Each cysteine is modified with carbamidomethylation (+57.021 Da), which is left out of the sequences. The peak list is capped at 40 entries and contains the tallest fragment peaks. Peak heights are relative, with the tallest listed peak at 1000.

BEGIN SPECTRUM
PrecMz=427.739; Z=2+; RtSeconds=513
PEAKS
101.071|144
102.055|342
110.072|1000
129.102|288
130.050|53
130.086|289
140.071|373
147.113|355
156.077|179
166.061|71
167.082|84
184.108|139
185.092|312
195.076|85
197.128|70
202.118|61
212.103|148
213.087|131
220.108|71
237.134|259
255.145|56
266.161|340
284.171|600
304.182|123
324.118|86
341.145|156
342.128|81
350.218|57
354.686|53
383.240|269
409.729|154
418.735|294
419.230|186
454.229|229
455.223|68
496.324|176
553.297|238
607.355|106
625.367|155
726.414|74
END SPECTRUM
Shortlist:
1. QTEIVHK (prob. 99%)
PTMs: none; Molecular formula: C37H63N11O12; Calculated monoisotopic mass: 853.4658 Da; Intensity explained: 77%; Bond coverage: 6 of 6; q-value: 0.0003; Observed mass: 853.463 Da
Fragment matches: 101.07 [a1], 102.06 [Imm-E], 110.07 [Imm-H], 129.10 [y1-H2O], 130.09 [y1-NH3], 147.11 [y1], 202.12 [a2], 212.10 [b2-H2O], 213.09 [b2-NH3], 237.13 [internal VH], 266.16 [y2-H2O], 284.17 [y2], 304.18 [y5-H2O²⁺], 341.15 [b3-H2O], 342.13 [b3-NH3], 350.22 [internal IVH], 354.69 [b6²⁺], 383.24 [y3], 418.74 [precursor-H2O²⁺], 419.23 [precursor-NH3²⁺], 454.23 [b4-H2O], 496.32 [y4], 553.30 [b5-H2O], 607.36 [y5-H2O], 625.37 [y5], 726.41 [y6]

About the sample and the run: Protease: trypsin. Recorded with HCD fragmentation (instrument: Q Exactive HF).